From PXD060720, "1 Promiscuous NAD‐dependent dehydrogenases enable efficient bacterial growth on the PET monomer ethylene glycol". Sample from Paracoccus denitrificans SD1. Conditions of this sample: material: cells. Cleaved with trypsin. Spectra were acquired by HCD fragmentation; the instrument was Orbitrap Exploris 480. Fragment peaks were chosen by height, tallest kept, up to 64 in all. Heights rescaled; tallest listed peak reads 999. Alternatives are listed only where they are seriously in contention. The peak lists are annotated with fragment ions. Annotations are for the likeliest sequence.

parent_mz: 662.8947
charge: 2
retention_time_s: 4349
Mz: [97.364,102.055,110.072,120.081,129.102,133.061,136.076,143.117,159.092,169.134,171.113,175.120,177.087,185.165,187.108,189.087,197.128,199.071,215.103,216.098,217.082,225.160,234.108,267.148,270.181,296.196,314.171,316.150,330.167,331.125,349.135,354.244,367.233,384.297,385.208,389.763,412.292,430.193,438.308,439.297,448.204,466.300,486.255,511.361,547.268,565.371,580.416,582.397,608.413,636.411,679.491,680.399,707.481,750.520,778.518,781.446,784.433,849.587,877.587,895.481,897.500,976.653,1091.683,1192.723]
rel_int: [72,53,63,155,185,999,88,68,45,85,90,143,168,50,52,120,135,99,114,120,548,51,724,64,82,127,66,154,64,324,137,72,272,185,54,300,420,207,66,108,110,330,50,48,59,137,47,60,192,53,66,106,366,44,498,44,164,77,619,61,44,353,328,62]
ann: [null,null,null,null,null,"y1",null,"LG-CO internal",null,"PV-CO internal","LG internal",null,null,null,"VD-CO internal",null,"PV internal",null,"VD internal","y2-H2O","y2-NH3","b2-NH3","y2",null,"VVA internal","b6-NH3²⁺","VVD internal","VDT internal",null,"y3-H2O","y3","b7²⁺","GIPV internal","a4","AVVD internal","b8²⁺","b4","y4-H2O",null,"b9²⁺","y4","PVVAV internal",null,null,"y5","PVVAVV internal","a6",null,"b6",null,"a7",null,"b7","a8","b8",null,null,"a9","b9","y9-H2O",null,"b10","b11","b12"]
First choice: KLGIPVVAVVDTN
Confidence: near certain, 99%
Other candidates: -
Precursor mass error: -1.0 ppm; Explained intensity: 82%; Bond coverage: 8 of 12; Taxon: Paracoccus denitrificans; Observed mass: 1323.775 Da; Specificity: one end was not made by the enzyme